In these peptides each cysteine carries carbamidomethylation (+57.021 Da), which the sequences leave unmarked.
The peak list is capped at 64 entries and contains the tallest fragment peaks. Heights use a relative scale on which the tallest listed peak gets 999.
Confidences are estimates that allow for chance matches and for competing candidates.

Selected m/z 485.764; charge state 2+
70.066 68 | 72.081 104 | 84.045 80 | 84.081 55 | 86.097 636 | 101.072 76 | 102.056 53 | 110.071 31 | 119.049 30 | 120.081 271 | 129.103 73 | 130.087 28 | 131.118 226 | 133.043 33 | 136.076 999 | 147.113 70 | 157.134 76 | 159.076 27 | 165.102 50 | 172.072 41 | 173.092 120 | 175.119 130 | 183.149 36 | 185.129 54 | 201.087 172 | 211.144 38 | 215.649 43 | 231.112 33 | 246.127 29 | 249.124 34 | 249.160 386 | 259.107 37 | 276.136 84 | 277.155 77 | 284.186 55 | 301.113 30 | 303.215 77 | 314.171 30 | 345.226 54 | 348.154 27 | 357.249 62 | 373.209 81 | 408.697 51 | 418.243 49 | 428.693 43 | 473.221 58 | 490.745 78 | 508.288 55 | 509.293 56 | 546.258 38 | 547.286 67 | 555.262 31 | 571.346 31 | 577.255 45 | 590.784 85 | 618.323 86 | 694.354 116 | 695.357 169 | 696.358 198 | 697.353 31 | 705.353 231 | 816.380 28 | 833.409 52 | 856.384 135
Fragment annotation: 70.07: imm. P | 72.08: imm. V | 84.05: imm. E-H2O | 84.08: imm. K-NH3 | 86.10: imm. L/I | 102.06: imm. E | 129.10: y1-H2O | 130.09: y1-NH3 | 147.11: y1 | 172.07: b2 | 301.11: b3 | 357.25: y3 | 571.35: y5
Top hit: NGEVVDPIK
Confidence: very strong, 98%
Modified residues: none | Formula: C42H71N11O15 | Theoretical neutral mass: 969.5131 Da | Share of listed intensity explained: 21% | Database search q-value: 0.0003 | Protein match: Uncharacterized protein (Esi_0127_0045, D7FJ58) | Position in protein: 64-72 | Species: Ectocarpus siliculosus | Neutral mass: 969.513 Da | Residues the ladder does not order: N1-G2, V5-D6, P7-I8
Probably mixed in: YLAEFQSAEDRK, charge 3, m/z 486.24; its peaks: 277.16: b2 | 303.22: y2 | 418.24: y3 | 547.29: y4 | 618.32: y5 | 705.35: y6 | 833.41: y7

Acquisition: The specimen is from Ectocarpus siliculosus. Recorded for this sample: strain: Ec32; material: histones from isolated nuclei; extract: acid-extracted histones, SDS-PAGE gel band, protease digest. Enzymatic digestion was performed using trypsin. Instrument: Q Exactive HF-X (fragmentation by HCD).